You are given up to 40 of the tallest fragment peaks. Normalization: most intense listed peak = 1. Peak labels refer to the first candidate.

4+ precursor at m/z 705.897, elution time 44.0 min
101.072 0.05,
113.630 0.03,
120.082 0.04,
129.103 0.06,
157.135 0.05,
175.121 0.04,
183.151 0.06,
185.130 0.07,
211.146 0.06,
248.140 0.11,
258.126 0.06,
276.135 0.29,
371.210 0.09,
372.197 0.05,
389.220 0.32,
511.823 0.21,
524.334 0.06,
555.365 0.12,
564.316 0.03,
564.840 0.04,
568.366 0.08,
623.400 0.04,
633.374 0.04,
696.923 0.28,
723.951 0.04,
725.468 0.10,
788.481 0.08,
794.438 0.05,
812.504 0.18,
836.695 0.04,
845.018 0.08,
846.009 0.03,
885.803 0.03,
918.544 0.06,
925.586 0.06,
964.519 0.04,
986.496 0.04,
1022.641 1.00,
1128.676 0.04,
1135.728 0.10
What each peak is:
y1+ +R: 175.121
y4+ +HVL: 524.334
y5+ +V: 623.400
y13++: 723.951
y14++ +E: 788.481
y15++ +L: 845.018
y16++ +F: 918.544
b20++: 986.496
a2+: 101.072
imm. F: 120.082
Best match: GASEGKGVGNQFLEGIRGVDLLVHVLR, probability 0.90
Elemental formula: C124H206N38O37
Share of listed intensity explained: 12%
Bonds covered: 8 of 26
Order not fixed by the main ion series: G1-Q11, G15-D20, H24-L26
Apparently also in the isolation window: QFLPLSGLPVLAR/2 at m/z 705.93, with b2+ 276.135, b3+ 389.220, y5+ 555.365, y7+ 725.468, y8+ 812.504, y9+ 925.586, y10+ 1022.641, y11+ 1135.728

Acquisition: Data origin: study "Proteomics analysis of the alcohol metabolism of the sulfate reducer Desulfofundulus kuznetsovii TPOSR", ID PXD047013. Source organism: Desulfofundulus sp. TPOSR. Experimental condition: strain: TPOSR (DSM 110707); genome: GCF_011393055.1; material: cells; treatment: lactate (20 mM) as electron donor; time: mid-exponential phase. Enzymatic digestion was performed using trypsin. Precursors were fragmented using HCD; instrument: Orbitrap Exploris 480.